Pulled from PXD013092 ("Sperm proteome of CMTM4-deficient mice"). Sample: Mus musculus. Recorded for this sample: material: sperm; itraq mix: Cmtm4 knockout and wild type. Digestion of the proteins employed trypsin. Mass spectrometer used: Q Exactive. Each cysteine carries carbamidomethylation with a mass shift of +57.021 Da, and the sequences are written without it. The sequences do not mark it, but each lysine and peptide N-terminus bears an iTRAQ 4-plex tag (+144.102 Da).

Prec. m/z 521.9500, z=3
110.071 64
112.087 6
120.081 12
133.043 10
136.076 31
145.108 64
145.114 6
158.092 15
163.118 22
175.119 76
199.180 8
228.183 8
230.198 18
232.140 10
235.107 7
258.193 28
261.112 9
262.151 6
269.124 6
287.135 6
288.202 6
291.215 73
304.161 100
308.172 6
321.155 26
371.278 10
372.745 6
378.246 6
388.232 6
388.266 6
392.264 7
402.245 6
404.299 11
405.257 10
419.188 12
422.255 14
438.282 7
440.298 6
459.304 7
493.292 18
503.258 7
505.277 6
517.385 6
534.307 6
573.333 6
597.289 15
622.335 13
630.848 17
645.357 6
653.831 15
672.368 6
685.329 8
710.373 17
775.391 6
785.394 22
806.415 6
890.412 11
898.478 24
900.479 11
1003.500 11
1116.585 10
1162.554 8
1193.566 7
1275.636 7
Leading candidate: IICNLKDDER
Reliability: very strong, 99%
Other contenders: none found
PTMs: only the fixed ones
Monoisotopic mass: 1562.8330 Da
Intensity explained: 43%
Cleavages seen: 7 of 9
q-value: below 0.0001
Organism: Mus musculus
Precursor neutral mass: 1562.828 Da
Order taken from the database: C3-N4, K6-D7
Assigned peaks: y2 304.161, y1 175.119, cleaved tag 145.108, b1 258.193, a1 230.198, b8++ 630.848, y8++ 597.289, y9++ 653.831, y1-NH3 158.092, b8-NH3++ 622.335, y3 419.188, immonium C(cam) 133.043, b2 371.278, y8 1193.566, internal KDD 503.258, immonium R-NH3 112.087, y2-NH3 287.135, y5 806.415, b4 645.357, b7++ 573.333